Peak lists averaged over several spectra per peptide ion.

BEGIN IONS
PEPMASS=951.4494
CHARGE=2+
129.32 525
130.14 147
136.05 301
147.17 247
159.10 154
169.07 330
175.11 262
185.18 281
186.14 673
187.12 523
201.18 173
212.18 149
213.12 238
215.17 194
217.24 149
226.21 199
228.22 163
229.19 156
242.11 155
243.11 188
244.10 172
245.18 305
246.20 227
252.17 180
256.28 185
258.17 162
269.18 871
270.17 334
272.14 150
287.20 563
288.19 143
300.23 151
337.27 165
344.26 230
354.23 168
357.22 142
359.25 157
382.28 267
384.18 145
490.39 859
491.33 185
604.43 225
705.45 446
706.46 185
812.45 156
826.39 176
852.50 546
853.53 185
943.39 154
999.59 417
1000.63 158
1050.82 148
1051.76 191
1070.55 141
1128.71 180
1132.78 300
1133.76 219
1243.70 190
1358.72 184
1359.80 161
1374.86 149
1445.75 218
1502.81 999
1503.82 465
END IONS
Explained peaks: 147.17 is y1, 169.07 is b2-17, 186.14 is b2, 228.22 is y2-18, 246.20 is y2, 269.18 is b3-18, 287.20 is b3, 382.28 is b4-18, 490.39 is y4, 491.33 is y4 isotope, 604.43 is y5, 705.45 is y6, 706.46 is y6 isotope, 852.50 is y7, 853.53 is y7 isotope, 999.59 is y8, 1000.63 is y8 isotope, 1128.71 is y9, 1243.70 is y10, 1358.72 is y11, 1359.80 is y11 isotope, 1445.75 is y12, 1502.81 is y13, 1503.82 is y13 isotope
Peptide candidates:
  GQTIGSDDEFFTNPFVK, firm, 99%
Modifications: none; Elemental formula: C86H124N20O29; Theoretical neutral mass: 1900.8843 Da; Intensity explained: 52%; Residues whose order the peaks leave open: G1-Q2, P14-F15

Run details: Sample source (organism): Zea mays. Fragmented using HCD. Fragment masses are of low resolution, good to about 0.5 m/z.